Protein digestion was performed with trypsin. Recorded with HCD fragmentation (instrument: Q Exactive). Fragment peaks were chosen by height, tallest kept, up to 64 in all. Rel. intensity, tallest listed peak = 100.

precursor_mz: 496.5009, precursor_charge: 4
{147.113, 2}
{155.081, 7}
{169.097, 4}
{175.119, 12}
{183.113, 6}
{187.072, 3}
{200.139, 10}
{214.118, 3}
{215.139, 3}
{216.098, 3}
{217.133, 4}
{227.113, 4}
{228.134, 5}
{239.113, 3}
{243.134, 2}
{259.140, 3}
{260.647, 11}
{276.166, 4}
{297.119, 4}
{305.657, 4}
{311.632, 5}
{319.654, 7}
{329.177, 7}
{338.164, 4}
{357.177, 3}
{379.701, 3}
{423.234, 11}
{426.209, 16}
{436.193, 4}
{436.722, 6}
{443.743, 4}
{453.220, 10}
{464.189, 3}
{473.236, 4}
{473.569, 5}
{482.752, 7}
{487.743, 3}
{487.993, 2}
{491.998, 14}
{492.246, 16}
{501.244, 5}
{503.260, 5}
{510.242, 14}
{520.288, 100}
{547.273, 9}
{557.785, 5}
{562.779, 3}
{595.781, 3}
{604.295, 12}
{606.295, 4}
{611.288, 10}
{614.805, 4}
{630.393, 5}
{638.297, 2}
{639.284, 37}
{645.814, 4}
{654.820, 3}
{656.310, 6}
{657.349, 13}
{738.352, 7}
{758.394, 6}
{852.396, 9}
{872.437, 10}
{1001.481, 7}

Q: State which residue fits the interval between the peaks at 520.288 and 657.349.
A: The two peaks differ by 137.061; this matches histidine (H), residue mass 137.059.

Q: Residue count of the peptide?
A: The peptide is 17 residues long.

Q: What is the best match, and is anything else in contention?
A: {"QANRGEVNLENTHPFTR": "99%"}

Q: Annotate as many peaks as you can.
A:
175.119 → y1
187.072 → GE internal
200.139 → NL-CO internal
214.118 → VN internal
215.139 → LE-CO internal
216.098 → NT internal
227.113 → b4-NH3++
228.134 → NL internal
239.113 → TH internal
243.134 → LE internal
259.140 → y2-NH3
260.647 → y4++
276.166 → y2
297.119 → b3-NH3
319.654 → b6-H2O++
329.177 → y5++
357.177 → NLE internal
379.701 → y6++
423.234 → y3
426.209 → b8-H2O++
436.722 → y7++
453.220 → b4-NH3
482.752 → b9-H2O++
491.998 → p-H2O++++
492.246 → p-NH3++++
501.244 → y8++
503.260 → y4-NH3
510.242 → b5-NH3
520.288 → y4
547.273 → b10-H2O++
557.785 → y9++
604.295 → b11-H2O++
606.295 → y10-NH3++
614.805 → y10++
638.297 → b6-H2O
639.284 → b6-NH3
654.820 → b12-H2O++
656.310 → b6
657.349 → y5
738.352 → b7-NH3
758.394 → y6
852.396 → b8-NH3
872.437 → y7
1001.481 → y8

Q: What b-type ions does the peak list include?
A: b6.

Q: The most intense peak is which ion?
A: m/z: 520.288 | Ion: y4 | Description: the last 4 residues (PFTR), charge 1+

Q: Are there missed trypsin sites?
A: 1 skipped, after R4.